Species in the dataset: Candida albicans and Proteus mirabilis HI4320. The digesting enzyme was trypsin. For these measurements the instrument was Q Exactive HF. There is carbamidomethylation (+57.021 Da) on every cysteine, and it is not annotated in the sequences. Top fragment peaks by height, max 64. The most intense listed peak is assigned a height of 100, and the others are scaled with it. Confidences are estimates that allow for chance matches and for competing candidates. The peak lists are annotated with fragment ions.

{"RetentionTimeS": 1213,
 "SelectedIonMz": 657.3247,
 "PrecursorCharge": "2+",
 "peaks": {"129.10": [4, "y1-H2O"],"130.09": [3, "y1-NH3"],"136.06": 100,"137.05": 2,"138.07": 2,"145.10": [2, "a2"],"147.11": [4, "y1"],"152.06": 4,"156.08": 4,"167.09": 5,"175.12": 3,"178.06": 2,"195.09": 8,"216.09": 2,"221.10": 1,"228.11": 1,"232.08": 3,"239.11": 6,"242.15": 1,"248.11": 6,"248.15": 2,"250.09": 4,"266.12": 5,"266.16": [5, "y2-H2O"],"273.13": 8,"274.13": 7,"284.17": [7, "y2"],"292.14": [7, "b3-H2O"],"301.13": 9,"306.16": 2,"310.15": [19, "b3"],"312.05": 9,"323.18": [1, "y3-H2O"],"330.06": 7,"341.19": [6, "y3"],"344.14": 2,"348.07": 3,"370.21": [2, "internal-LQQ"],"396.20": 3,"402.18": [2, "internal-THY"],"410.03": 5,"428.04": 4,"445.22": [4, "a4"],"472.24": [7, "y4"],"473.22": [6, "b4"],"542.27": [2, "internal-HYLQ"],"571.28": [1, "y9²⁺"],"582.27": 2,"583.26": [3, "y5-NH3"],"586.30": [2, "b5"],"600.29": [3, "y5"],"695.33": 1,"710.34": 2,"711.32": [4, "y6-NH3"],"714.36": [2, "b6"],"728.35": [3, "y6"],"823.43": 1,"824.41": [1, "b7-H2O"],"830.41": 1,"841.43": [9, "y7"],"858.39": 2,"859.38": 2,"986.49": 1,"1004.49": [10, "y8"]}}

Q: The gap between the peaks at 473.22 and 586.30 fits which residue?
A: Observed difference: 113.08. Matching residue: leucine or isoleucine (L/I). Residue mass: 113.08.

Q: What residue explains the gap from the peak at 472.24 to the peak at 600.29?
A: The distance between the peaks is 128.05, which fits the residue mass of glutamine (Q), 128.06.

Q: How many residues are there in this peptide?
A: 11 amino acid residues.

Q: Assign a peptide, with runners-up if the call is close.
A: ATHYLQQMGHK
Certainty: confident

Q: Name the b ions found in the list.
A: b3, b4, b5 and b6.

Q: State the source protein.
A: LacI-family transcriptional regulator (cytR, B4F174, Proteus mirabilis), residues 176 to 186.

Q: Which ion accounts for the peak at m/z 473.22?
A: m/z 473.22 is assigned as b4, that is, the first 4 residues (ATHY), charge 1+.